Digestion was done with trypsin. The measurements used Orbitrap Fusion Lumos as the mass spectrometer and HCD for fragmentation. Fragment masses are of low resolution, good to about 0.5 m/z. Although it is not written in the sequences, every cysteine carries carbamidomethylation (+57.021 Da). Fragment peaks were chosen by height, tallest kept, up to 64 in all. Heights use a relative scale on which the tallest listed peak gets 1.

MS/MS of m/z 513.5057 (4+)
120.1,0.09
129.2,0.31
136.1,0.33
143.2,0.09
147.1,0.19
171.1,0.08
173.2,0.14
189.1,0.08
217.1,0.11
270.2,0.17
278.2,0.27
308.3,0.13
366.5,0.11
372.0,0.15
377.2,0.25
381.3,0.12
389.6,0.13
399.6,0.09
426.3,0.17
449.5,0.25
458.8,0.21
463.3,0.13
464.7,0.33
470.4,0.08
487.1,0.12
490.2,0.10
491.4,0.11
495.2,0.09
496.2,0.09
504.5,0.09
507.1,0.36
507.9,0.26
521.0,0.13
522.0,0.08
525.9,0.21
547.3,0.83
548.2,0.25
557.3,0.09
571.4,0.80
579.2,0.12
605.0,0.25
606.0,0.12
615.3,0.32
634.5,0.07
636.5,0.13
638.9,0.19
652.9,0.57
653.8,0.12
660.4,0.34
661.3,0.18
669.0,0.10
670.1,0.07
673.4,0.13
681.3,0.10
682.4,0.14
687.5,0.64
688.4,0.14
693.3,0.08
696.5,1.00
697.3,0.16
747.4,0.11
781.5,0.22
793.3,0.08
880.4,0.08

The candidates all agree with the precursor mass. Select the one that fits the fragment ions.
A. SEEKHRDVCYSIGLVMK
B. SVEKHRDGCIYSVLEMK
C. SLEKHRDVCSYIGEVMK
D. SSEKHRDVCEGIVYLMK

A, SEEKHRDVCYSIGLVMK.

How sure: 0.99
Labelled peaks:
147.1,y1
278.2,y2
377.2,y3
490.2,y4
547.3,y5
660.4,y6
747.4,y7
217.1,b2
491.4,b8(2+)
571.4,b9(2+)
652.9,b10(2+)
696.5,b11(2+)
464.7,b11(3+)
781.5,b13(2+)
129.2,y1-H2O
634.5,y11-NH3(2+)
687.5,b11-H2O(2+)
189.1,a2 or y3(2+)
136.1,imm Y
548.2,y5+i
661.3,y6+i